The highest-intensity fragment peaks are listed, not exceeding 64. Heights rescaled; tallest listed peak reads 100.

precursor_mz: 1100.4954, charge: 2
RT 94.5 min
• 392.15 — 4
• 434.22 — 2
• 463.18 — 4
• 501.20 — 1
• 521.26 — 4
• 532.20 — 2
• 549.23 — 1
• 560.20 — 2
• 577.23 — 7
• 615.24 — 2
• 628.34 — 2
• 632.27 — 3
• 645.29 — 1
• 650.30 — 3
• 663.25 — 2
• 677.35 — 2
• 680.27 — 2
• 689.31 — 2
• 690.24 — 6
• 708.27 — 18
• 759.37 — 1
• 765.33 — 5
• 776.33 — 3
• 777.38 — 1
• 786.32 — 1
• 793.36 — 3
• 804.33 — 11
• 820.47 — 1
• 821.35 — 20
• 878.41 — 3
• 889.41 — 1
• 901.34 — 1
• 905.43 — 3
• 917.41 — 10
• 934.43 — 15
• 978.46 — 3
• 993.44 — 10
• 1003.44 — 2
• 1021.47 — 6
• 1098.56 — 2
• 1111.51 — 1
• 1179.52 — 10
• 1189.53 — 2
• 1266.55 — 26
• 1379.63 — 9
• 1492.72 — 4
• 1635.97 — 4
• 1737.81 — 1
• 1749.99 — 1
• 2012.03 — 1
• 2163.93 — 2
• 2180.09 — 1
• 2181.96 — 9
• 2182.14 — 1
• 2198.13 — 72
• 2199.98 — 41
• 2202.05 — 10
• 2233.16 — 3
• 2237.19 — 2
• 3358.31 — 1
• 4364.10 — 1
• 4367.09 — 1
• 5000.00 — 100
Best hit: DEFANMLISWDIDESSAEK (prob. 99%)
Elemental formula: C95H142N22O36S
Precursor error: +3.8 ppm
Fragment matches:
  2199.98 precursor
  1266.55 y(11)
  821.35 b(7)
  708.27 b(6)
  934.43 b(8)
  804.33 b(7)-NH3
  993.44 y(9)
  917.41 b(8)-NH3
  1179.52 y(10)
  1379.63 y(12)
  577.23 b(5)
  1021.47 b(9)
  765.33 y(7)
  521.26 y(5)
  463.18 b(4)
  1492.72 y(13)
  392.15 b(3)
  793.36 a(7)
  650.30 y(6)
  878.41 y(8)
  978.46 y(17)^2
  560.20 b(5)-NH3
  680.27 a(6)
  1189.53 b(10)-H2O
  434.22 y(4)
  549.23 a(5)
  1737.81 y(15)

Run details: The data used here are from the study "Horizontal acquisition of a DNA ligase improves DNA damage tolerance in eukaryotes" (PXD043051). The sample comes from Adineta vaga. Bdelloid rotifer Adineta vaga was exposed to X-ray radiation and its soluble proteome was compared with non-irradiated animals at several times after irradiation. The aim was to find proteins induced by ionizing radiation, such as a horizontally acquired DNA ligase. Sample details: material: whole animal soluble protein extract. The digesting enzyme was trypsin. These spectra were measured on timsTOF Pro.